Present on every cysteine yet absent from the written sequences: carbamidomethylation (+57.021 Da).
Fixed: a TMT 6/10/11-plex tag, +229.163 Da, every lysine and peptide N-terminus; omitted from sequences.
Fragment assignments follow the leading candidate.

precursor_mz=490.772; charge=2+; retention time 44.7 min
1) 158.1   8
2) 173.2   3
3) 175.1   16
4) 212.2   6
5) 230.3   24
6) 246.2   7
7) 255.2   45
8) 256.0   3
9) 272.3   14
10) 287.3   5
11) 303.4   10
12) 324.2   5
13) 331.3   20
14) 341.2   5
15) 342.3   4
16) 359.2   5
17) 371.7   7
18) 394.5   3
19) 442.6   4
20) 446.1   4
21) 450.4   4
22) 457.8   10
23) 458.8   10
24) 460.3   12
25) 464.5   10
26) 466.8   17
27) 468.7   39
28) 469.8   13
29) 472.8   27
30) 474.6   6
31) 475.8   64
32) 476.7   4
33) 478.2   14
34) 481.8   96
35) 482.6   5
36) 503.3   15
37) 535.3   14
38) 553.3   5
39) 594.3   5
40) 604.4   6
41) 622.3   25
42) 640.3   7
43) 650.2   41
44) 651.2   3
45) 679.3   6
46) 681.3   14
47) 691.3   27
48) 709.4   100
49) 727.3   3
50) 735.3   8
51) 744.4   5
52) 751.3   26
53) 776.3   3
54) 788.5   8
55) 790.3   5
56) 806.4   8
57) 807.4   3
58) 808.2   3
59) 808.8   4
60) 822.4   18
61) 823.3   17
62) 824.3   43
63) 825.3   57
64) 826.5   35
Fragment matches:
158.1 → y1-NH3
175.1 → y1
272.3 → y2
331.3 → b1
341.2 → y3-H2O
359.2 → y3
450.4 → a2
460.3 → b2-H2O
478.2 → b2
481.8 → precursor-H2O++
503.3 → y5
535.3 → b3
594.3 → a4
604.4 → b4-H2O
622.3 → b4
650.2 → y6
651.2 → y6 isotope
681.3 → a5
691.3 → b5-H2O
709.4 → b5
788.5 → b6-H2O
806.4 → b6
807.4 → b6 isotope
Match: TFGSSPR (confident)
Chemical formula: C40[13C]4H70N11[15N]O13; Share of listed intensity explained: 44%; Protein: Ubiquitin carboxyl-terminal hydrolase 47 (PAPYR_2406, A0ABQ8UQC4); Taxon: Paratrimastix pyriformis; Neutral mass: 979.529 Da

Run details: The origin of the sample is Paratrimastix pyriformis. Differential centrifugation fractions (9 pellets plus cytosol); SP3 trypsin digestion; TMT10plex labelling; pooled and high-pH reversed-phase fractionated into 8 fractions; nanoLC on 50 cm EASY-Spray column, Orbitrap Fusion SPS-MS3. Conditions of this sample: material: cells; tmt channels: differential centrifugation subcellular fractions (LOPIT). Protease used: trypsin. Instrument and fragmentation method: Orbitrap Fusion, CID. Fragment tolerance: 0.5 m/z.